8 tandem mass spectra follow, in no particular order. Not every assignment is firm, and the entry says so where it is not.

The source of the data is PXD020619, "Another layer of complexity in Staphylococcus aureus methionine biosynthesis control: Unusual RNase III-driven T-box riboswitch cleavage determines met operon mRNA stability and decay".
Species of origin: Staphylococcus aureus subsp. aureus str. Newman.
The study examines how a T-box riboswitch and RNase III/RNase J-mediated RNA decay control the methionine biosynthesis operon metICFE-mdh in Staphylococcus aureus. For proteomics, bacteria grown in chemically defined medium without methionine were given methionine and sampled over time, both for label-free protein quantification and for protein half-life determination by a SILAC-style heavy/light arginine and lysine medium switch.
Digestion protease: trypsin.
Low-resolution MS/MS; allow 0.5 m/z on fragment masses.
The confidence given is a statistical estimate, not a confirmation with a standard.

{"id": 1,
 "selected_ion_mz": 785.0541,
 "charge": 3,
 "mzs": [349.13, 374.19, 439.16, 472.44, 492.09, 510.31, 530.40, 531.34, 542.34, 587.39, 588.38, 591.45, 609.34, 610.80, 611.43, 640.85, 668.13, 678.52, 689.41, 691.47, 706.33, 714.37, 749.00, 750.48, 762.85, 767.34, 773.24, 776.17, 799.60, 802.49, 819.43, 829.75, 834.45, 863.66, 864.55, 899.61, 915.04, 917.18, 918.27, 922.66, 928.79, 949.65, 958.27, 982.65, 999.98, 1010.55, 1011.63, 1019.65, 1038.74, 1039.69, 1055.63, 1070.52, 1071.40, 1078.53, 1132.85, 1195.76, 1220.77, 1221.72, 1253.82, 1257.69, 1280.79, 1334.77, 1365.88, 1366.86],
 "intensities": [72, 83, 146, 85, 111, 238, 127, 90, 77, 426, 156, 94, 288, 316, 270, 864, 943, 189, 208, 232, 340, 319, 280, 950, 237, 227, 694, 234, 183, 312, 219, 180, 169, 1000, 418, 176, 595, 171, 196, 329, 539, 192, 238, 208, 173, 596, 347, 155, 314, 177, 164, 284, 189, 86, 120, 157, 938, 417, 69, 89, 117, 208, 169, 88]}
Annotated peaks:
| m/z | ion |
|---|---|
| 439.16 | y3 |
| 510.31 | y4 |
| 609.34 | y5 |
| 591.45 | b5 |
| 802.49 | b7 |
| 949.65 | b8 |
| 1078.53 | b9 |
| 1280.79 | b11 |
| 640.85 | b11^2 |
| 691.47 | b12^2 |
| 749.00 | b13^2 |
| 799.60 | b14^2 |
| 922.66 | b16^2 |
| 958.27 | b17^2 |
| 1055.63 | y9-H2O |
Likeliest peptide: (cam)-VIAHLPNFESDTDTFVATYR
Probability: 45%
Also possible: VIAH(cam)LPNFESDTDTFVATYR, probability 30%

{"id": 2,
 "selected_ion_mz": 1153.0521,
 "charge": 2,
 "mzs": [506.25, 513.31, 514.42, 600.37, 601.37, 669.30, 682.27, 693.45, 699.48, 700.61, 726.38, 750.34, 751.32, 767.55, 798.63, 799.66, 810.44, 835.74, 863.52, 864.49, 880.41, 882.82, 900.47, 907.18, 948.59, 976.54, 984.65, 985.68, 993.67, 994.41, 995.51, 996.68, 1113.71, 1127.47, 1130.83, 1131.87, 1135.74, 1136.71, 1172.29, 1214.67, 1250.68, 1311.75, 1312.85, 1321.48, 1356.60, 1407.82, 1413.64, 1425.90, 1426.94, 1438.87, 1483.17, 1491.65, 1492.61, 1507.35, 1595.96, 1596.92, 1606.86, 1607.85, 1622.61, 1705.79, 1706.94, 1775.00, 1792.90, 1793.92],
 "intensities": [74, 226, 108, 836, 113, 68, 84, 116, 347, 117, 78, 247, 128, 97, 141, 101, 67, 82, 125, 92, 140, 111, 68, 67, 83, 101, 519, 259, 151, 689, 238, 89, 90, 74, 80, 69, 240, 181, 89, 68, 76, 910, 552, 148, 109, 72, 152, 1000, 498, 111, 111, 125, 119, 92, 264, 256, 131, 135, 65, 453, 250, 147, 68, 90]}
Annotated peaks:
| m/z | ion |
|---|---|
| 513.31 | y5 |
| 600.37 | y6 |
| 699.48 | y7 |
| 984.65 | y10 |
| 1113.71 | y11 |
| 1214.67 | y12 |
| 1311.75 | y13 |
| 1425.90 | y14 |
| 1595.96 | y16 |
| 900.47 | y18^2 |
| 993.67 | y20^2 |
| 506.25 | b4 |
| 880.41 | b8 |
| 994.41 | b9 |
| 1321.48 | b12 |
| 1606.86 | b15 |
| 1705.79 | b16 |
| 1792.90 | b17 |
| 1407.82 | y14-H2O |
| 750.34 | b7-NH3 |
| 976.54 | b9-H2O |
| 682.27 | a6 |
| 798.63 | y8 or y16^2 |
| 601.37 | y6+i |
| 700.61 | y7+i |
| 751.32 | b7-NH3+i |
| 985.68 | y10+i |
| 995.51 | b9+i |
| 1312.85 | y13+i |
| 1426.94 | y14+i |
| 1596.92 | y16+i |
| 1607.85 | b15+i |
| 1706.94 | b16+i |
| 1793.92 | b17+i |
Likeliest peptide: (cam)-MMGEGFGINPTEGEVVSPIAGR
Probability: 65%

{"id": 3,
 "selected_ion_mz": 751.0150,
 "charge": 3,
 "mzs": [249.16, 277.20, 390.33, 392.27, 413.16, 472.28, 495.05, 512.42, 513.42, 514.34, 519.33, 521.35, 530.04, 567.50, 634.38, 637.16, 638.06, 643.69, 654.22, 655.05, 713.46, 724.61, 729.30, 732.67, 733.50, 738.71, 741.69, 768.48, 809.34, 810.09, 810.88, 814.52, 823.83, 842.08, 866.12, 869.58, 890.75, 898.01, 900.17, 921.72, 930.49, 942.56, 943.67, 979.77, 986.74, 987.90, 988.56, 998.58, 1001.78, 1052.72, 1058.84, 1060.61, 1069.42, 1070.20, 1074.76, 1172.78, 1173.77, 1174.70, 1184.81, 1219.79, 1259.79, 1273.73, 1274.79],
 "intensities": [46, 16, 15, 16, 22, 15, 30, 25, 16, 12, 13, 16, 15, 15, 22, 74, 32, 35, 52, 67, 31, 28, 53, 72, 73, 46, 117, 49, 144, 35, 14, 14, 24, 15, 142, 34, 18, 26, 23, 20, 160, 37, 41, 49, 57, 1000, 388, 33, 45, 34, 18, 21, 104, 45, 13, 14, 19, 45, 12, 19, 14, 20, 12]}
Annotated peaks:
| m/z | ion |
|---|---|
| 809.34 | y13^2 |
| 866.12 | y14^2 |
| 930.49 | y15^2 |
| 987.90 | y16^2 |
| 1069.42 | y17^2 |
| 634.38 | b5 |
| 249.16 | a2 |
Likeliest peptide: LYDEINEDEMTSEDYLK(+8)K(+8)
Probability: 90%
Modified residues: a heavy SILAC label on K17 and a heavy SILAC label on K18; Formula: C84[13C]12H147N17[15N]4O38S; Bond coverage: 5 of 17

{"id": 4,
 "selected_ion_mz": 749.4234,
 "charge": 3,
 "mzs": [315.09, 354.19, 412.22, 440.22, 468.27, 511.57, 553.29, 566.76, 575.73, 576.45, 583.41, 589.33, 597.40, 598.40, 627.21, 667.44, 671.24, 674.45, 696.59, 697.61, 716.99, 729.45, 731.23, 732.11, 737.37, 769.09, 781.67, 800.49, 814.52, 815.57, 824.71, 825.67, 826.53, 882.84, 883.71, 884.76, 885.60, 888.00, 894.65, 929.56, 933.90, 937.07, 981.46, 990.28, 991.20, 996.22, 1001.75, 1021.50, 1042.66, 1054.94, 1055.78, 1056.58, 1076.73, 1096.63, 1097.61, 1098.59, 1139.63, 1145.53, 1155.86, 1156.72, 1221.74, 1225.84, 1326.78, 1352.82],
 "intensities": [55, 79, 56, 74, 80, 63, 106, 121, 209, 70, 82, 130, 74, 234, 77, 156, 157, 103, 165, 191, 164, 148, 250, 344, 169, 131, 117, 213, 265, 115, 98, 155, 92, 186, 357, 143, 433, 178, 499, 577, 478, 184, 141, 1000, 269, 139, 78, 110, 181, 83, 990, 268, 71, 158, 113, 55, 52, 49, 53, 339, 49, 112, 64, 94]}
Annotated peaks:
| m/z | ion |
|---|---|
| 667.44 | y6 |
| 814.52 | y7 |
| 885.60 | y8 |
| 1021.50 | y9 |
| 511.57 | y9^2 |
| 575.73 | y10^2 |
| 1352.82 | y12 |
| 769.09 | y14^2 |
| 825.67 | y15^2 |
| 933.90 | y17^2 |
| 990.28 | y18^2 |
| 1055.78 | y19^2 |
| 597.40 | b5 |
| 894.65 | b8 |
| 981.46 | b9 |
| 1096.63 | b10 |
| 1225.84 | b11 |
| 716.99 | b13^2 |
| 996.22 | b18^2 |
| 468.27 | b4 or y4 |
| 781.67 | b7 or b14-H2O^2 |
| 815.57 | y7+i |
| 1097.61 | b10+i |
Likeliest peptide: K(+8)MLSEIAISDEK(+8)AFAQLVTK(+8)
Probability: 99%
Modified residues: a heavy SILAC label on K1, a heavy SILAC label on K12 and a heavy SILAC label on K20; Formula: C81[13C]18H168N18[15N]6O31S; Bond coverage: 13 of 19

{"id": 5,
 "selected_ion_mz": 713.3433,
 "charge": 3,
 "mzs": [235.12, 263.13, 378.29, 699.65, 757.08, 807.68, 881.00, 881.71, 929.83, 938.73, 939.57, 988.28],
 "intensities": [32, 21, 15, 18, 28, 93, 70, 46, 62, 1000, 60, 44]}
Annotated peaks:
| m/z | ion |
|---|---|
| 757.08 | y12^2 |
| 807.68 | y13^2 |
| 881.00 | y14^2 |
| 938.73 | y15^2 |
| 988.28 | y16^2 |
| 263.13 | b2 |
| 378.29 | b3 |
| 235.12 | a2 |
Likeliest peptide: YVDFTDYEQVEK(+8)EITDK(+8)
Probability: 90%
Modified residues: a heavy SILAC label on K12 and a heavy SILAC label on K17; Formula: C83[13C]12H140N16[15N]4O35; Bond coverage: 5 of 16

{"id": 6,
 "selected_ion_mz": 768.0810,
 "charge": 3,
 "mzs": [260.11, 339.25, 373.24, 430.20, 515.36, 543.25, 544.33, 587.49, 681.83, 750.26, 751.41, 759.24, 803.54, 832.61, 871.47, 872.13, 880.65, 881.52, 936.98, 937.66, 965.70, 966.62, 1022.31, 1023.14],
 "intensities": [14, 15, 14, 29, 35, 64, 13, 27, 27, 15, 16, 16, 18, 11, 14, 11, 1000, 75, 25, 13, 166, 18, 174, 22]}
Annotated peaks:
| m/z | ion |
|---|---|
| 880.65 | y16^2 |
| 587.49 | y16^3 |
| 936.98 | y17^2 |
| 965.70 | y18^2 |
| 1022.31 | y19^2 |
| 681.83 | y19^3 |
| 430.20 | b4 |
| 543.25 | b5 |
| 544.33 | b5+i |
Likeliest peptide: C(cam)VIGLPGGC(cam)PLGPR(+10)PIDQHIK(+8)
Probability: 90%
Modified residues: carbamidomethylation on C1, carbamidomethylation on C9, a heavy SILAC label on R14 and a heavy SILAC label on K21; Formula: C88[13C]12H166N24[15N]6O27S2; Bond coverage: 4 of 20

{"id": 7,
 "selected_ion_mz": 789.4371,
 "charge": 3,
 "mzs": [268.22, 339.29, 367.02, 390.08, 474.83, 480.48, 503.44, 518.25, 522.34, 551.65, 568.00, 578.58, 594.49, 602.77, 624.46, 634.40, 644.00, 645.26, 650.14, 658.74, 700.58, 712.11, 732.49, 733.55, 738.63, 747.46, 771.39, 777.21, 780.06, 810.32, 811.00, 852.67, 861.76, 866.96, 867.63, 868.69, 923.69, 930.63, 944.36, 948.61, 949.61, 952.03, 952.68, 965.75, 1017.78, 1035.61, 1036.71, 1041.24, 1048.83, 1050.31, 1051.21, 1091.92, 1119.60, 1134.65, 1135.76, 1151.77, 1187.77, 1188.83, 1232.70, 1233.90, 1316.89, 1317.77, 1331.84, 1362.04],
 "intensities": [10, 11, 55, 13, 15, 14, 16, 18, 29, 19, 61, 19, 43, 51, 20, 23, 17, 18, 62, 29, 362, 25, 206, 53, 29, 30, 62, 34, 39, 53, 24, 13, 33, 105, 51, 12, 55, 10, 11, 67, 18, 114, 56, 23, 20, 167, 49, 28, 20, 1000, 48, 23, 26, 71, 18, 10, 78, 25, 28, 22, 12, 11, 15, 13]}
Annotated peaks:
| m/z | ion |
|---|---|
| 522.34 | y4 |
| 732.49 | y6 |
| 367.02 | y6^2 |
| 948.61 | y8 |
| 1035.61 | y9 |
| 1134.65 | y10 |
| 568.00 | y10^2 |
| 952.03 | y19^2 |
| 1050.31 | y21^2 |
| 700.58 | y21^3 |
| 268.22 | b2 |
| 634.40 | b6 |
| 747.46 | b7 |
| 1119.60 | b12 |
| 1232.70 | b13 |
| 1331.84 | b14 |
| 1091.92 | b22^2 |
| 1041.24 | y21-H2O^2 |
| 866.96 | y17^2 or b18^2 |
| 733.55 | y6+i |
| 949.61 | y8+i |
| 1036.71 | y9+i |
| 1135.76 | y10+i |
Likeliest peptide: MK(+8)PVGLIGNSGGIVSSEPLSHLR(+10)
Probability: 99%
Modified residues: a heavy SILAC label on K2 and a heavy SILAC label on R23; Formula: C90[13C]12H174N24[15N]6O31S; Bond coverage: 11 of 22

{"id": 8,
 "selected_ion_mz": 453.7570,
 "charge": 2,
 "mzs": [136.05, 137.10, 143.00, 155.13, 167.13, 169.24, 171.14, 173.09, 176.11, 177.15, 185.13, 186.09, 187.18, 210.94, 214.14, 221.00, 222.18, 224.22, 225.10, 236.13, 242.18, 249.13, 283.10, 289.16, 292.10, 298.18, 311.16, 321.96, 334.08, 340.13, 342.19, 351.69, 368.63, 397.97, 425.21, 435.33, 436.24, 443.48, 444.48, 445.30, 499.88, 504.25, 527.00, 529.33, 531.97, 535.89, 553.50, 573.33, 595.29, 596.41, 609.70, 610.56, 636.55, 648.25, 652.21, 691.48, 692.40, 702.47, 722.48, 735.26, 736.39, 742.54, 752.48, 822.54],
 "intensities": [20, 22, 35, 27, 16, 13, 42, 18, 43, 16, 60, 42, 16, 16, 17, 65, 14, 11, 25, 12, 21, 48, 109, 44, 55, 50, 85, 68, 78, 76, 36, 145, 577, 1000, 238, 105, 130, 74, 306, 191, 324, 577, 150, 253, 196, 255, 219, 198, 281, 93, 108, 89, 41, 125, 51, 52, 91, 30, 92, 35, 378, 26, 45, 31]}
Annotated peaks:
| m/z | ion |
|---|---|
| 185.13 | y1 |
| 298.18 | y2 |
| 573.33 | y4 |
| 736.39 | y5 |
| 368.63 | y5^2 |
| 425.21 | y6^2 |
| 171.14 | b2 |
| 334.08 | b3 |
| 722.48 | b6 |
| 167.13 | y1-H2O |
| 444.48 | prec-H2O^2 |
| 136.05 | imm. Y |
Likeliest peptide: GLYQFIR(+10)
Probability: 99%
Modified residues: a heavy SILAC label on R7; Formula: C37[13C]6H65N7[15N]4O10; Bond coverage: 5 of 6